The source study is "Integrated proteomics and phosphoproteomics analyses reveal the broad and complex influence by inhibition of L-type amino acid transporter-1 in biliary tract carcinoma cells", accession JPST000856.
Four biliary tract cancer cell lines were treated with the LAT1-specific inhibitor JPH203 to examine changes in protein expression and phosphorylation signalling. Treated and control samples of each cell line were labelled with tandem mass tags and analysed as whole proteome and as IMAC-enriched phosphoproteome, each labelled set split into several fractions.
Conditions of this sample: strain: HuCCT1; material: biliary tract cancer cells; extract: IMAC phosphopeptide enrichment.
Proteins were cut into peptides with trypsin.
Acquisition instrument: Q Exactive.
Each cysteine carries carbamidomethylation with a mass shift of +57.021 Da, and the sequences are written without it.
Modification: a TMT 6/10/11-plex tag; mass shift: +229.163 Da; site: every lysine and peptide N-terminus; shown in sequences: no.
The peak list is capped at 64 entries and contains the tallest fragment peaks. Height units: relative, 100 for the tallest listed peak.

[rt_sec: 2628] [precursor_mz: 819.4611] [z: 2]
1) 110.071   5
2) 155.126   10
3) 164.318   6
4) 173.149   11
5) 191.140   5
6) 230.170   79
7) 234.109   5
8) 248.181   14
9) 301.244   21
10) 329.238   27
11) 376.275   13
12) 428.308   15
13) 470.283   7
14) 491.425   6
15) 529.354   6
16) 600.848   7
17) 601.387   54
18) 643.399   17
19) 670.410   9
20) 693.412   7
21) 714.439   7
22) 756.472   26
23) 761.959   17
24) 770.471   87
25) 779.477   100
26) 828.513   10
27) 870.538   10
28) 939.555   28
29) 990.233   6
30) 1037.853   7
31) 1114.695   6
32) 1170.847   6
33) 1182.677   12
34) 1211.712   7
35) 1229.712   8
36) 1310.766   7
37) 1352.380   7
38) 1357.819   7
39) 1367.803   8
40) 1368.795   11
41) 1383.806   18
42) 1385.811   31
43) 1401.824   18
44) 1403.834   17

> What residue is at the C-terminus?
K = lysine.

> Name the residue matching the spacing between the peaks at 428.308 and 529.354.
The interval measures 101.046 and matches threonine (T), residue mass 101.048.

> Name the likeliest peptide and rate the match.
VVTNARS(ph)PGAK (prob. 99%)

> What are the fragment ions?
m/z 770.471: p-H3PO4^2+
m/z 230.170: cleaved tag
m/z 601.387: y4
m/z 939.555: b7-H3PO4
m/z 329.238: b1
m/z 301.244: a1
m/z 643.399: b4
m/z 428.308: b2
m/z 376.275: y1
m/z 870.538: b6
m/z 670.410: y5-H3PO4
m/z 1211.712: y10-H3PO4
m/z 470.283: b7-H3PO4^2+
m/z 714.439: b5
m/z 529.354: b3

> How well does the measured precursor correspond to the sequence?
Calculated m/z: 819.4607; error: +0.5 ppm.

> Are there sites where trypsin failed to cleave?
The enzyme failed to cut after R6, giving a count of 1.